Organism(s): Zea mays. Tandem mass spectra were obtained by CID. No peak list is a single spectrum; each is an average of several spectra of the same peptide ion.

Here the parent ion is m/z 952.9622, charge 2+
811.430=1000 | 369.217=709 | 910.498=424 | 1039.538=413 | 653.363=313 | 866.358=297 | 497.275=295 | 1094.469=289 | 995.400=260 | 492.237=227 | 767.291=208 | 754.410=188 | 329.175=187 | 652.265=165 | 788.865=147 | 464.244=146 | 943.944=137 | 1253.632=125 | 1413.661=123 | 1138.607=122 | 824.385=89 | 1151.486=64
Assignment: SGLAYC[Carbamidomethyl]DVEVGTGVQPPR (0.99)
Elemental formula: C81H129N23O28S
Bond coverage: 12 of 17
Order taken from the database: S1-L3, G13-V14, P16-R18
Annotation:
369.217 → y3 +PPR
497.275 → y4 +Q
653.363 → y6 +GV
754.410 → y7 +T
811.430 → y8 +G
910.498 → y9 +V
1039.538 → y10 +E
1138.607 → y11 +V
1253.632 → y12 +D
1413.661 → y13 +C[Carbamidomethyl]
788.865 → y14^2 +Y
824.385 → y15^2 +A
329.175 → b4
492.237 → b5 +Y
652.265 → b6 +C[Carbamidomethyl]
767.291 → b7 +D
866.358 → b8 +V
995.400 → b9 +E
1094.469 → b10 +V
1151.486 → b11 +G
464.244 → a5
943.944 → precursor-18^2